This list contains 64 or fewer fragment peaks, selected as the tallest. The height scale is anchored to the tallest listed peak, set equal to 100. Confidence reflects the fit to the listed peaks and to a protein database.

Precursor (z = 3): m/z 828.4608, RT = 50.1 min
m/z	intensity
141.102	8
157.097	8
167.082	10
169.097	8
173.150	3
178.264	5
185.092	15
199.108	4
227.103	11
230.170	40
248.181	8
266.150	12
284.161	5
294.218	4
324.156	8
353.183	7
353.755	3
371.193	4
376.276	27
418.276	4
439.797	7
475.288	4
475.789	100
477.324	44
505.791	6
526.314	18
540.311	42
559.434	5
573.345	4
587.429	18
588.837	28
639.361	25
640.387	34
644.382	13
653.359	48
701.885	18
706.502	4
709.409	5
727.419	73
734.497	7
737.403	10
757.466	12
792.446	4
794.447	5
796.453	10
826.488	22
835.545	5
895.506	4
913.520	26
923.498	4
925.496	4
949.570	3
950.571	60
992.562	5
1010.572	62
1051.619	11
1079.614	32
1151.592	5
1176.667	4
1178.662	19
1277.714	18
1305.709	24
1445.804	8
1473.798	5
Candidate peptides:
  (tmt)-K(tmt)FTDEPEPAPSVSYTK(tmt), 99%
Mods: a TMT 6/10/11-plex tag on the N-terminus, a TMT 6/10/11-plex tag on K1 and a TMT 6/10/11-plex tag on K16
Molecular formula: C105[13C]12H182N21[15N]3O34
Error: +1.7 ppm
Matched intensity: 87%
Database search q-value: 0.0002
Source protein: Nucleolar protein 56 (Nop56, G3H451)
Residues: 562-577
Protein's organism: Cricetulus griseus
Residues the ladder does not order: none
Annotated peaks: 376.276 is y1, 477.324 is y2, 640.387 is y3, 727.419 is y4, 826.488 is y5, 913.520 is y6, 1010.572 is y7, 505.791 is y7(2+), 1178.662 is y9, 587.429 is b1, 294.218 is b1(2+), 734.497 is b2, 835.545 is b3, 418.276 is b3(2+), 950.571 is b4, 475.789 is b4(2+), 1079.614 is b5, 540.311 is b5(2+), 1176.667 is b6, 588.837 is b6(2+), 1305.709 is b7, 653.359 is b7(2+), 701.885 is b8(2+), 1473.798 is b9, 737.403 is b9(2+), 709.409 is y4-H2O, 895.506 is y6-H2O, 992.562 is y7-H2O, 559.434 is a1, 706.502 is a2, 1051.619 is a5, 1277.714 is a7, 1445.804 is a9, 141.102 is int PA-CO, 157.097 is int PS-CO, 167.082 is int PS-H2O, 169.097 is int PA, 185.092 is int PS, 199.108 is int EP-CO, 227.103 is int EP, 266.150 is int PAP, 284.161 is int PSV, 324.156 is int PEP, 353.183 is int PAPS, 371.193 is int PSVS, 230.170 is whole tag

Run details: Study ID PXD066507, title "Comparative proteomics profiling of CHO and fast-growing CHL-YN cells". This one is from Cricetulus griseus. Recorded for this sample: tmt channels: CHO-K1-IgG cells, CHL-YN-IgG cells, lung tissue (triplicates); fraction: 12. The sample was digested using trypsin. For these measurements the instrument was Orbitrap Fusion Lumos and fragmentation was done by HCD.